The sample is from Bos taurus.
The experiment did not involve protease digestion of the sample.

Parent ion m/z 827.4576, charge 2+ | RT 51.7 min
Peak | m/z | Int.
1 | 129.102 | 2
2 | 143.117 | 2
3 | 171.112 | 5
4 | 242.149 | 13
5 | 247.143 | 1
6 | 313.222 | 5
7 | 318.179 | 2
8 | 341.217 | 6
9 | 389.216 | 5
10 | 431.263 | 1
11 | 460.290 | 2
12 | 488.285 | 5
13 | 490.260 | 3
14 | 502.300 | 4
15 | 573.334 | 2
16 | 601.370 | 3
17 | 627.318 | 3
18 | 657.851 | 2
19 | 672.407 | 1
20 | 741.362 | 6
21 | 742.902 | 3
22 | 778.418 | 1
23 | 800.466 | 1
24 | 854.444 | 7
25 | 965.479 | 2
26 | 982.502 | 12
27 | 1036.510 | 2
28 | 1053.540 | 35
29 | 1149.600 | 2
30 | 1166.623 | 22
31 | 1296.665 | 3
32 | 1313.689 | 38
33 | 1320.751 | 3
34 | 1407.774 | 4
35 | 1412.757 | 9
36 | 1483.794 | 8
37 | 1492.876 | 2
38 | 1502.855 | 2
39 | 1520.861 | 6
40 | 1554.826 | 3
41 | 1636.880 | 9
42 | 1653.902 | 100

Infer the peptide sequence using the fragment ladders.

The precursor m/z of 827.4576 at charge 2+ translates to a neutral mass of 1652.901 Da.

y series | from C-terminus | start H2O + H+ (19.018):
y 490.260: +471.242 = a gap, left open
y 627.318: +137.058 = H
y 741.362: +114.044 = N
y 854.444: +113.082 = L/I
y 982.502: +128.058 = Q
y 1053.540: +71.038 = A
y 1166.623: +113.083 = L/I
y 1313.689: +147.066 = F
y 1412.757: +99.068 = V
y 1483.794: +71.037 = A
y 1554.826: +71.032 = A
Going from the last y ion to the whole peptide (MH+): 99.08 = V

Take a proton (1.007) as the start and read the b series from the N-terminus:
b2 171.112: +170.105 = possibly A + V, or G + L/I (order not shown)
b3 242.149: +71.037 = A
b4 341.217: +99.068 = V
b5 488.285: +147.068 = F
b6 601.370: +113.085 = L/I
b7 672.407: +71.037 = A
b8 800.466: +128.059 = Q
b 1320.751: +520.285 = a gap, left open
b 1407.774: +87.023 = S
b 1520.861: +113.087 = L/I
Last b -> MH+ - H2O (whole peptide): 115.04 = D

Between the cleavages of b 1320.751 and y 490.260, by the precursor mass: 156.10 = R

The peptide comes out as VAAVFIAQLNHRSLD, calculated mass 1652.900 Da. Note that the steps do not separate L from I.

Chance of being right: 99%
Fragment annotation:
143.117 → a2
171.112 → b2
242.149 → b3
247.143 → int VF
313.222 → a4
318.179 → int AVF
341.217 → b4
389.216 → int AAVF
431.263 → int AVFI
460.290 → a5
488.285 → b5
490.260 → y4
601.370 → b6
627.318 → y5
672.407 → b7
741.362 → y6
800.466 → b8
854.444 → y7
965.479 → y8-NH3
982.502 → y8
1036.510 → y9-NH3
1053.540 → y9
1149.600 → y10-NH3
1166.623 → y10
1296.665 → y11-NH3
1313.689 → y11
1320.751 → b12
1407.774 → b13
1412.757 → y12
1483.794 → y13
1492.876 → a14
1502.855 → b14-H2O
1520.861 → b14
1554.826 → y14
1653.902 → prec